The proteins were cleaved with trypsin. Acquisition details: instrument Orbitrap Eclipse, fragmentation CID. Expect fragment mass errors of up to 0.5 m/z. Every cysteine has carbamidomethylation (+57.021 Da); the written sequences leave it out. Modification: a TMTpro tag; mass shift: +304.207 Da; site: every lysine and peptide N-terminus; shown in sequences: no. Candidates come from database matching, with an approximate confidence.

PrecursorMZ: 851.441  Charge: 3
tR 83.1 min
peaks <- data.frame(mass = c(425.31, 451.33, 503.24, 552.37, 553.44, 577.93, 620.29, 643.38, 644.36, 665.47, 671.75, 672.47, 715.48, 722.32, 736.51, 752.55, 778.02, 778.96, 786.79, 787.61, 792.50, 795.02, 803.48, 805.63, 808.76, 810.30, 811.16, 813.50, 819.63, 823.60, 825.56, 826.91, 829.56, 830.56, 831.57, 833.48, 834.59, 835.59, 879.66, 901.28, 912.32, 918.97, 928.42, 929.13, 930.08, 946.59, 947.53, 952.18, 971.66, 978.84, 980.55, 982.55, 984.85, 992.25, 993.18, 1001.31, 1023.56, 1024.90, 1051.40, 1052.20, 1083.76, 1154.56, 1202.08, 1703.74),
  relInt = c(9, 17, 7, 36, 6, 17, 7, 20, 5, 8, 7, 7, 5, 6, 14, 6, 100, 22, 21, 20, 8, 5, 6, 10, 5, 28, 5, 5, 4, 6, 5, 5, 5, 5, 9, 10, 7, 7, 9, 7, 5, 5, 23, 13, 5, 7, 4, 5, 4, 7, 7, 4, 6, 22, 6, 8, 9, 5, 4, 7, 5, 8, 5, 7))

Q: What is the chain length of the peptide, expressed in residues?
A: A total of 18 residues.

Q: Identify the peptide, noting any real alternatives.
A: ACSVTSLMMGETMPSITK [very strong]

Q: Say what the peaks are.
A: 425.31 y5 2+ | 451.33 y1 | 552.37 y2 | 553.44 y2 isotope | 577.93 b8 2+ | 643.38 b9 2+ | 665.47 y3 | 671.75 b10 2+ | 722.32 b4 | 736.51 b11 2+ | 752.55 y4 | 778.02 b12-H2O 2+ | 786.79 b12 2+ | 831.57 y5-H2O | 980.55 y6 | 992.25 b16-H2O 2+ | 1023.56 b7 | 1154.56 b8 | 1703.74 b13

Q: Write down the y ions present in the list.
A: y1, y2, y3, y4, y5 and y6.